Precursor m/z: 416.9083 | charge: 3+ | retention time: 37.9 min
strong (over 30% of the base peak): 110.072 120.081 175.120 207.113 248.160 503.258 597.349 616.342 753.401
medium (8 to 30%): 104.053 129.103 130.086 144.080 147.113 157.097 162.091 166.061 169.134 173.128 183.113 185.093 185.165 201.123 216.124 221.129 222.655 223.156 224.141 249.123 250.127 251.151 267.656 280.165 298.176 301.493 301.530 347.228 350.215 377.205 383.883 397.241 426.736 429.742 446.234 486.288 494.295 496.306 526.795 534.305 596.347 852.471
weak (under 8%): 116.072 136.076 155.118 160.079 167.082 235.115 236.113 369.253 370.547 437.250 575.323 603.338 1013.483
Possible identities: {"VPSLVHLGAAER": "99%"}
Share of listed intensity explained: 40% | Measured neutral mass: 1247.703 Da | Residues whose order the peaks leave open: S3-L4, A9-E11
Matched peaks: 503.258: y5, 110.072: imm H, 616.342: y6, 753.401: y7, 175.120: y1, 298.176: int(PSL), 377.205: y7++, 526.795: y10++, 534.305: int(PSLVH), 383.883: y11+++, 397.241: b4, 852.471: y8, 426.736: y8++, 280.165: int(PSL-H2O), 169.134: a2, 446.234: y4, 496.306: b5, 369.253: a4, 437.250: int(SLVH), 575.323: y11++

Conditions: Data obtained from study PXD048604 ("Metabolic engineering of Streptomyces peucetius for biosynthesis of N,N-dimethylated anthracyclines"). The sample originates from Streptomyces peucetius subsp. caesius. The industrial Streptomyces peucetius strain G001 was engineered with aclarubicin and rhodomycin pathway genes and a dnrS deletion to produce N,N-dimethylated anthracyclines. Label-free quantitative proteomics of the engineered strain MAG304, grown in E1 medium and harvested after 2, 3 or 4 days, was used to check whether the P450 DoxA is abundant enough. The proteins underwent trypsin digestion. Spectra were acquired by HCD fragmentation; the instrument was Q Exactive HF.